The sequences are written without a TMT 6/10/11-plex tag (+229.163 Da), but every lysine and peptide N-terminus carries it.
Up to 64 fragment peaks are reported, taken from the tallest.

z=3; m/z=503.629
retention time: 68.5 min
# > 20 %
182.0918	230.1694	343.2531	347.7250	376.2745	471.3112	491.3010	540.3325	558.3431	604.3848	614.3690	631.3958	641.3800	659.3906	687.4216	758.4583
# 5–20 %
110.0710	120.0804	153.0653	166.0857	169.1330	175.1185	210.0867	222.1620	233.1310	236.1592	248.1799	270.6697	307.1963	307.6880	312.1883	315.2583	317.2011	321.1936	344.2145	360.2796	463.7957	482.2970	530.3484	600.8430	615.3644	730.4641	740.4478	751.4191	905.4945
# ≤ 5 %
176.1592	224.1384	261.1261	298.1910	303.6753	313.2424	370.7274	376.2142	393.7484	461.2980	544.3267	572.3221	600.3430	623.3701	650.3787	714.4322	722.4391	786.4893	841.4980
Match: IQSTVM[+15.9949]LDK
Conf.: almost certain
Runners-up: none close
Modified residues: oxidation on M6
Backbone bonds with an ion: 8 of 8
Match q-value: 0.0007
Protein: Signal transducer and activator of transcription 1-alpha/beta (STAT1, P42224)
Organism: Homo sapiens
Measured neutral mass: 1507.865 Da
Peptide ends: one end was not made by the enzyme
Annotation: 230.1694: tag ion; 233.1310: int(M[+15.9949]L-CO); 261.1261: int(M[+15.9949]L); 315.2583: a1+; 343.2531: b1+; 344.2145: y4-CH4SO++; 376.2142: y4++; 376.2745: y1+; 471.3112: b2+; 482.2970: precursor-CH4SO+++; 491.3010: y2+; 530.3484: a3+; 540.3325: b3-H2O+; 558.3431: b3+; 604.3848: y3+; 631.3958: a4+; 641.3800: b4-H2O+; 659.3906: b4+; 687.4216: y4-CH4SO+; 730.4641: a5+; 740.4478: b5-H2O+; 751.4191: y4+; 758.4583: b5+; 786.4893: y5-CH4SO+; 841.4980: b6-CH4SO+; 905.4945: b6+

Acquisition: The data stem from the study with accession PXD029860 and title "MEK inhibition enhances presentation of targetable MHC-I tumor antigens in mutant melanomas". The sample analysed here came from Homo sapiens. MHC-I peptide immunoprecipitation from melanoma cell lines treated with MEK inhibitors (binimetinib or trametinib), multiplexed quantitative LC-MS/MS on Orbitrap Q Exactive HF-X or Orbitrap Exploris 480. Recorded for this sample: strain: SK-MEL-28; material: melanoma cells. Proteolysis was carried out with trypsin. The mass spectrometer used was Orbitrap Exploris 480, with HCD as the fragmentation method.